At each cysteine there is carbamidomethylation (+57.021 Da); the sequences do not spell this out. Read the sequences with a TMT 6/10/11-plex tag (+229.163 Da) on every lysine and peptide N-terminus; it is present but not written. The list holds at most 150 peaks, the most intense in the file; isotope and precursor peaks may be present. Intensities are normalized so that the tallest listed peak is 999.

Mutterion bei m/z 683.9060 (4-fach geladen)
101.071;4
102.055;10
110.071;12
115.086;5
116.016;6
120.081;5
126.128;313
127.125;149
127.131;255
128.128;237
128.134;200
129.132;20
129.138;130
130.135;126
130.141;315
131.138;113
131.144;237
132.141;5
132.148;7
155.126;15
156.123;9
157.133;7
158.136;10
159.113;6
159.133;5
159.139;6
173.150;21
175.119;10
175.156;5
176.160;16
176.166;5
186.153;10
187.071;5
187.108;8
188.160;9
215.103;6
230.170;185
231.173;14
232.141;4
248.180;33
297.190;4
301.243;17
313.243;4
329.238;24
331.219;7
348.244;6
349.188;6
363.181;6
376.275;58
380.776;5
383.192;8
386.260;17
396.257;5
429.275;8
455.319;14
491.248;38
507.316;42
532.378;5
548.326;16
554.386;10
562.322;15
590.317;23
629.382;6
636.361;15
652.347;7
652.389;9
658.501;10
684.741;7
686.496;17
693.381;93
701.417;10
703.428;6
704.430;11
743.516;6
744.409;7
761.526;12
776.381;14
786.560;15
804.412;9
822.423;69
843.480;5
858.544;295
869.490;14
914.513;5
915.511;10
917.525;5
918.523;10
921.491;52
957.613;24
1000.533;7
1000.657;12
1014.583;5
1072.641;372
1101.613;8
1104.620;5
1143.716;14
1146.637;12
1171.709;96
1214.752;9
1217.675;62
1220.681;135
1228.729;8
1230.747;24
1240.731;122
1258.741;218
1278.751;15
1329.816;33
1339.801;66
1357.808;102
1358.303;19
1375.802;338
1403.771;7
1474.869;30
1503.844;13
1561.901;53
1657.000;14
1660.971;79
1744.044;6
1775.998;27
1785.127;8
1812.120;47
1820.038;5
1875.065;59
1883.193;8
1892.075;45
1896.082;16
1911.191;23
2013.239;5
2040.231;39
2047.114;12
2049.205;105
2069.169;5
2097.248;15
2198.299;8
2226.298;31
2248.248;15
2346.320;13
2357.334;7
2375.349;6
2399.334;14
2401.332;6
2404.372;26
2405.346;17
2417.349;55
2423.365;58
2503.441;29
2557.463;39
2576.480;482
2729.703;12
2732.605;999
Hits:
#1 VKGDVDVSVPKVEGEMK: almost certain, 99%
PTMs: only the fixed ones
Molecular formula: C110[13C]16H214N24[15N]4O35S
Monoisotopic mass: 2731.5965 Da
Share of listed intensity explained: 77%
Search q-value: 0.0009
Protein: Neuroblast differentiation-associated protein AHNAK (AHNAK, Q09666)
Measured neutral mass: 2731.595 Da
Annotated peaks: 102.06 [immonium E]; 126.13 [reporter ion]; 127.13 [reporter ion]; 127.13 [reporter ion]; 128.13 [reporter ion]; 128.13 [reporter ion]; 129.13 [reporter ion]; 129.14 [reporter ion]; 130.14 [reporter ion]; 130.14 [reporter ion]; 131.14 [reporter ion]; 131.14 [reporter ion]; 132.14 [reporter ion isotope]; 132.15 [reporter ion isotope]; 159.11 [int VS-CO]; 187.07 [int EG]; 187.11 [int VS]; 215.10 [int DV]; 230.17 [cleaved tag]; 231.17 [cleaved tag isotope]; 301.24 [a1+]; 329.24 [b1+]; 376.28 [y1+]; 455.32 [int PK]; 507.32 [y2+]; 554.39 [int VPK]; 629.38 [int KGDV]; 636.36 [y3+]; 658.50 [a2+]; 686.50 [b2+]; 693.38 [y4+]; 743.52 [b3+]; 804.41 [y5-H2O+]; 822.42 [y5+]; 858.54 [b4+]; 869.49 [int PKVEGE]; 921.49 [y6+]; 957.61 [b5+]; 1072.64 [b6+]; 1143.72 [a7+]; 1171.71 [b7+]; 1230.75 [a8+]; 1240.73 [b8-H2O+]; 1258.74 [b8+]; 1278.75 [y7+]; 1329.82 [a9+]; 1339.80 [b9-H2O+]; 1357.81 [b9+]; 1375.80 [y8+]; 1474.87 [y9+]; 1561.90 [y10+]; 1660.97 [y11+]; 1776.00 [y12+]; 1812.12 [b11+]; 1875.07 [y13+]; 1883.19 [a12+]; 1911.19 [b12+]; 2040.23 [b13+]; 2047.11 [y15+]; 2097.25 [b14+]; 2198.30 [a15+]; 2226.30 [b15+]; 2357.33 [b16+]; 2404.37 [y16+]; 2732.61 [p+]

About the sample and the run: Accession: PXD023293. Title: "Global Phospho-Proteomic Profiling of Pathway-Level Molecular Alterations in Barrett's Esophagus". Biological source: Homo sapiens. Biopsies lysed in 8 M urea, homogenized, reduced/alkylated, trypsin digested, TMT-11plex labelled and pooled; offline reverse-phase fractionation (discovery cohort); TiO2 phosphopeptide enrichment; Easy nLC 1200 nanoflow LC on Q Exactive HF-X, HCD; MaxQuant search. Conditions of this sample: material: esophageal biopsy; multiplexed: Barrett's esophagus, paired adjacent normal and non-Barrett's control biopsies. The enzyme used for digestion was trypsin. The measurements were made on Q Exactive HF-X. Fragments with a clear isotope pattern were recalculated as singly charged ions.